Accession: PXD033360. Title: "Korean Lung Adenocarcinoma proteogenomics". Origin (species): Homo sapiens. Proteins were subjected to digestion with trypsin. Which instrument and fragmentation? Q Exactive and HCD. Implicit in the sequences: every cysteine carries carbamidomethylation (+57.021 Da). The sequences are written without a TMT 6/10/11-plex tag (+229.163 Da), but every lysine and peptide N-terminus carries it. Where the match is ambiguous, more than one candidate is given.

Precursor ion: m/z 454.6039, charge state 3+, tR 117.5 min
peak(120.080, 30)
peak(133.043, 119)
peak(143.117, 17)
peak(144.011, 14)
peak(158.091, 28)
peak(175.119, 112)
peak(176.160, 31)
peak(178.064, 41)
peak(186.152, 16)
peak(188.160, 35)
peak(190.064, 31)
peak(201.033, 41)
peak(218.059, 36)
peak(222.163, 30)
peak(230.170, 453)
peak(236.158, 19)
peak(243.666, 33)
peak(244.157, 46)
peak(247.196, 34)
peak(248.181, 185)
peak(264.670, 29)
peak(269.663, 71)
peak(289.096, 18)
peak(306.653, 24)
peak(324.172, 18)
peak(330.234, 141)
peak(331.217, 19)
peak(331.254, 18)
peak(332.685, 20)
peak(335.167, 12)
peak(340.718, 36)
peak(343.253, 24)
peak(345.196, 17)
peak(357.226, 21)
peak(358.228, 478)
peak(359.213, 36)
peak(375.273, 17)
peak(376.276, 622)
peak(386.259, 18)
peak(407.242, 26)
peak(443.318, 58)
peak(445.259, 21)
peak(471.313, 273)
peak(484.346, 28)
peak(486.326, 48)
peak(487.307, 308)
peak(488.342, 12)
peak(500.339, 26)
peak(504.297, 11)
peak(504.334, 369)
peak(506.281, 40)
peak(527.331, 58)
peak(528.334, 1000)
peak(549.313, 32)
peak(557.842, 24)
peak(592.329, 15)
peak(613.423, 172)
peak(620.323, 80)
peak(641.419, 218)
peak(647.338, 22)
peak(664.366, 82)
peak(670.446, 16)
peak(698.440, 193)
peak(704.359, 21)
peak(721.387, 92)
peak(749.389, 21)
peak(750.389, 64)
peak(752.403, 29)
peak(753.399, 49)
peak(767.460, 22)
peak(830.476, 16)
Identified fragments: 133.043 [C(cam) immonium]; 190.064 [internal GC-CO]; 218.059 [internal GC]; 230.170 [intact tag]; 244.157 [y2-NH3++]; 289.096 [internal CQ]; 324.172 [y3-NH3++]; 330.234 [a1]; 332.685 [y3++]; 358.228 [b1]; 376.276 [y1]; 443.318 [a2]; 471.313 [b2]; 486.326 [y2-H2O]; 487.307 [y2-NH3]; 500.339 [a3]; 504.334 [y2]; 528.334 [b3]; 613.423 [a4]; 641.419 [b4]; 647.338 [y3-NH3]; 664.366 [y3]; 670.446 [a5]; 698.440 [b5]; 704.359 [y4-NH3]; 721.387 [y4]
Ranking:
- QLGLGCQK [99%]
Mods: only the fixed ones
Matched intensity: 76%
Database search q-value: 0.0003
Protein match: Aminoacylase-1 (ACY1, Q03154)
Taxon: Homo sapiens
Order taken from the database: none